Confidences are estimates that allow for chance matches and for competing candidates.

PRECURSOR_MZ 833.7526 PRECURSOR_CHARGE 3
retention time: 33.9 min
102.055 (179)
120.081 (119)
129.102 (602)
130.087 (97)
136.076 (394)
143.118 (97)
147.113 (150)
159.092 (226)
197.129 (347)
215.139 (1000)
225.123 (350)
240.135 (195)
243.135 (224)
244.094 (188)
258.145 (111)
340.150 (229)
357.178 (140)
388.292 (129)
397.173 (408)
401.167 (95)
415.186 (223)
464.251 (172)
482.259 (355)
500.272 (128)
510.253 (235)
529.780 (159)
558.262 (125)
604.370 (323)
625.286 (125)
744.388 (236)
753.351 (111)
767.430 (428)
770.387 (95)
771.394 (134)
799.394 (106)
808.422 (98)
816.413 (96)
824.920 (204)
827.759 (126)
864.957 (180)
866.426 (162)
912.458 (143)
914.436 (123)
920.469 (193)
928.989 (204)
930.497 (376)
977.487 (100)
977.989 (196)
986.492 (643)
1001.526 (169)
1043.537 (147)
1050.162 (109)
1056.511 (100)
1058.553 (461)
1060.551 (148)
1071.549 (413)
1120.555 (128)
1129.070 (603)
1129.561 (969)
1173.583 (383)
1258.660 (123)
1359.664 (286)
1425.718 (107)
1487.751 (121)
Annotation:
m/z 102.055: a1
m/z 129.102: y1-H2O
m/z 130.087: y1-NH3
m/z 136.076: imm(Y)
m/z 147.113: y1
m/z 159.092: imm(W)
m/z 215.139: a2
m/z 225.123: b2-H2O
m/z 240.135: int(EK-H2O)
m/z 243.135: b2
m/z 244.094: int(DQ)
m/z 258.145: int(EK)
m/z 340.150: b3-H2O
m/z 357.178: int(IDQ)
m/z 388.292: y3
m/z 397.173: b4-H2O
m/z 401.167: int(DGID)
m/z 415.186: b4
m/z 510.253: b5-H2O
m/z 529.780: y9++
m/z 604.370: y5
m/z 625.286: b6-H2O
m/z 744.388: y12++
m/z 753.351: b7-H2O
m/z 767.430: y6
m/z 799.394: y13-H2O++
m/z 808.422: y13++
m/z 827.759: precursor-H2O+++
m/z 864.957: y14++
m/z 866.426: b8-H2O
m/z 920.469: y15-NH3++
m/z 928.989: y15++
m/z 930.497: y7
m/z 977.487: y16-H2O++
m/z 977.989: y16-NH3++
m/z 986.492: y16++
m/z 1001.526: y8
m/z 1058.553: y9
m/z 1071.549: y18++
m/z 1120.555: y19-NH3++
m/z 1129.070: y19++
m/z 1173.583: y10
m/z 1359.664: y11
m/z 1487.751: y12
Proposed peptide: ELDGIDQLQKWDGAYYSEKLK - 99%
Mods: none; Molecular formula: C113H171N27O37; Mass error: +1.2 ppm; Intensity explained: 75%; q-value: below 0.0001; From protein: Oligopeptidase A (Celly_2107, F0REF3); Organism: Cellulophaga lytica; Precursor neutral mass: 2498.236 Da

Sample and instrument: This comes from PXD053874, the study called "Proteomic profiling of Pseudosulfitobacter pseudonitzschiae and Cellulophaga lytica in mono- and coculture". Species listed for the study: Cellulophaga lytica and Pseudosulfitobacter pseudonitzschiae. Conditions of this sample: material: cells from agar colonies; medium: RMAR agar (1.2% agar). Proteins were digested with trypsin. Mass spectrometer Orbitrap Exploris 480, fragmentation HCD.